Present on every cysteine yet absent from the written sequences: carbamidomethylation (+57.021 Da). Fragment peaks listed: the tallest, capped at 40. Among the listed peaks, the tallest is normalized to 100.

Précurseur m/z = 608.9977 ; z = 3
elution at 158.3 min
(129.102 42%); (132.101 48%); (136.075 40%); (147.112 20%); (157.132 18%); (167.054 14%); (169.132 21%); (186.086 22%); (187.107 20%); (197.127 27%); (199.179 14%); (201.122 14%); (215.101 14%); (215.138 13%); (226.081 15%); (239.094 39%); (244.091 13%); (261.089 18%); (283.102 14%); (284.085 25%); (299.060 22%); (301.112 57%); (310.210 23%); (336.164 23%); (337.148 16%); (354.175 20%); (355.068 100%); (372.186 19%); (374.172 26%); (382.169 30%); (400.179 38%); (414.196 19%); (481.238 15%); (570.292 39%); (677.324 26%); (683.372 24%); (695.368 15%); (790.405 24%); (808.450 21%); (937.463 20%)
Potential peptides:
1. ENGVVPVIMEILGQDVL, 90%
Molecular formula: C81H137N19O26S
Calculated monoisotopic mass: 1823.9703 Da
Precursor mass error: +0.5 ppm
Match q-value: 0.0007
Species: Sparus aurata
Annotated peaks:
(129.102 42%) = n/a; (132.101 48%) = y1+; (136.075 40%) = n/a; (147.112 20%) = n/a; (157.132 18%) = n/a; (167.054 14%) = n/a; (169.132 21%) = n/a; (186.086 22%) = n/a; (187.107 20%) = n/a; (197.127 27%) = n/a; (199.179 14%) = n/a; (201.122 14%) = n/a; (215.101 14%) = n/a; (215.138 13%) = n/a; (226.081 15%) = b2-H2O+; (239.094 39%) = n/a; (244.091 13%) = b2+; (261.089 18%) = n/a; (283.102 14%) = b3-H2O+; (284.085 25%) = b3-NH3+; (299.060 22%) = n/a; (301.112 57%) = b3+; (310.210 23%) = internal-PVI; (336.164 23%) = n/a; (337.148 16%) = n/a; (354.175 20%) = n/a; (355.068 100%) = n/a; (372.186 19%) = a4+; (374.172 26%) = internal-IME; (382.169 30%) = b4-H2O+; (400.179 38%) = b4+; (414.196 19%) = internal-LGQD; (481.238 15%) = b5-H2O+; (570.292 39%) = internal-PVIME; (677.324 26%) = n/a; (683.372 24%) = internal-PVIMEI; (695.368 15%) = b7+; (790.405 24%) = n/a; (808.450 21%) = b8+; (937.463 20%) = n/a

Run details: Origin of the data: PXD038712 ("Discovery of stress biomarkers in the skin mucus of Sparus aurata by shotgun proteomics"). Organism of origin: Sparus aurata. The sample was digested using trypsin. Note that the instrument was Q Exactive.